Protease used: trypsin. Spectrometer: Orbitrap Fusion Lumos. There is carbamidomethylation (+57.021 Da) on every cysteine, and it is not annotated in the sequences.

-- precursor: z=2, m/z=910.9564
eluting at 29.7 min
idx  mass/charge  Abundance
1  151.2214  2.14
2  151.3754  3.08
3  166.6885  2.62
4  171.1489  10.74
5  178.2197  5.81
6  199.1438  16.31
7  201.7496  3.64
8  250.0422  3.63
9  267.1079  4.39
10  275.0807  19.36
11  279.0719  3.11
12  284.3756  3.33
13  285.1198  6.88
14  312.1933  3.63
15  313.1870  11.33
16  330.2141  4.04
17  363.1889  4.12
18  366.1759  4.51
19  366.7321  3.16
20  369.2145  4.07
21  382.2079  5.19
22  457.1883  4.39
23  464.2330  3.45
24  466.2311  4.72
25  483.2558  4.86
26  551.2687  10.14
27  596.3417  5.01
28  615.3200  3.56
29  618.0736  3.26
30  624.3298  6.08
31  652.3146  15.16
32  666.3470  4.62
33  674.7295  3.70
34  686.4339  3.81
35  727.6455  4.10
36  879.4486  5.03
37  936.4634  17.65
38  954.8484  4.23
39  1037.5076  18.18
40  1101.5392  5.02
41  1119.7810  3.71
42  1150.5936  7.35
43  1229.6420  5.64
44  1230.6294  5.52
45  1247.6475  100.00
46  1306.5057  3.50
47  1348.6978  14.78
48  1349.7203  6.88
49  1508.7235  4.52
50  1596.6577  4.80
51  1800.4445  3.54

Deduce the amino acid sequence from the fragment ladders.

Neutral mass 1819.898 Da (precursor m/z 910.9564, 2+).

y-ion series, C-terminus onward, starting at 19.018 (water plus a proton):
y(n) 363.1889: +344.1711 = a gap (residues unknown)
y(n) 464.2330: +101.0441 = T
y(n) 551.2687: +87.0357 = S
y(n) 652.3146: +101.0459 = T
y(n) 879.4486: +227.1340 = tentatively A + R, or L/I + N, or Q + V, order unknown
y(n) 936.4634: +57.0148 = G
y(n) 1037.5076: +101.0442 = T
y(n) 1150.5936: +113.0860 = L/I
y(n) 1247.6475: +97.0539 = P
y(n) 1348.6978: +101.0503 = T
y(n) 1508.7235: +160.0257 = C(+57.02)
Gap from the last y ion to MH+: 312.18 = a gap (residues unknown)

b series, read from the N-terminus, starting from a proton (1.007):
b2 199.1438: +198.1365 = possibly V + V
b3 313.1870: +114.0432 = N

So far the sequence reads <198.1365>NCTPLTG<227.1340>TST<344.1711>, with masses in place of the unread parts. L = Leu or Ile.

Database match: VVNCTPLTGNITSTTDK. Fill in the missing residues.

- VV: calculated 198.137, observed 198.1365
- NI: calculated 227.127, observed 227.1340
- TDK: calculated 344.170, observed 344.1711
Its calculated mass is 1819.899 Da, and the precursor gives 1819.898.

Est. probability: 0.99
What each peak is: 1247.6475 -> y12, 275.0807 -> int. NC, 1037.5076 -> y10, 936.4634 -> y9, 199.1438 -> b2, 652.3146 -> y6, 1348.6978 -> y13, 313.1870 -> b3, 171.1489 -> a2, 551.2687 -> y5, 1150.5936 -> y11, 624.3298 -> y12^2+, 1229.6420 -> y12-H2O, 1230.6294 -> y12-NH3, 879.4486 -> y8, 596.3417 -> int. PLTGNI, 483.2558 -> int. PLTGN, 1508.7235 -> y14, 363.1889 -> y3, 369.2145 -> int. PLTG, 312.1933 -> int. TPL, 615.3200 -> y12-H2O^2+, 464.2330 -> y4